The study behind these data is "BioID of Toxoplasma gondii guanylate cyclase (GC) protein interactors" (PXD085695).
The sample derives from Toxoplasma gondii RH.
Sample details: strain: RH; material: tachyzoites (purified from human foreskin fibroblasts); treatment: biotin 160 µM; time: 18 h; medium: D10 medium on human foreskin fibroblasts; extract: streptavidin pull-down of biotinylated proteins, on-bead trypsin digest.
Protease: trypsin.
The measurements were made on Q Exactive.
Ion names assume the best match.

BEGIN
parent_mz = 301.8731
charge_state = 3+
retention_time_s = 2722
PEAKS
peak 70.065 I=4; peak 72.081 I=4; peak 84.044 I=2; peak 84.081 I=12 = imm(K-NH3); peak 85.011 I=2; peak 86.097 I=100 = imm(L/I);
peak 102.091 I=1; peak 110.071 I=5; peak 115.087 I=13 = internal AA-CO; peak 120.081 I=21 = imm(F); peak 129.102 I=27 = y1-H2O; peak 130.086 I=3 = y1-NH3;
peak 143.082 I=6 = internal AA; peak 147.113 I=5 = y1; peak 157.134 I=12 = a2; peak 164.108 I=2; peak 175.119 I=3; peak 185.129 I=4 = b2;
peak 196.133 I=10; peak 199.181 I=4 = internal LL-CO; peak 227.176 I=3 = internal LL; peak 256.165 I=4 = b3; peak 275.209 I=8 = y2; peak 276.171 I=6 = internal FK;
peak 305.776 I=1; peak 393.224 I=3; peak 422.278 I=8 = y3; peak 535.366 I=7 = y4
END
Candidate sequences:
- LAALLFKK (0.99)
Mods: none
Elemental formula: C45H78N10O9
Matched intensity: 87%
Bonds covered: 6 of 7
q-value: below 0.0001
Protein match: Clathrin heavy chain (BN1205_084360, B9PTE8)
Organism: Toxoplasma gondii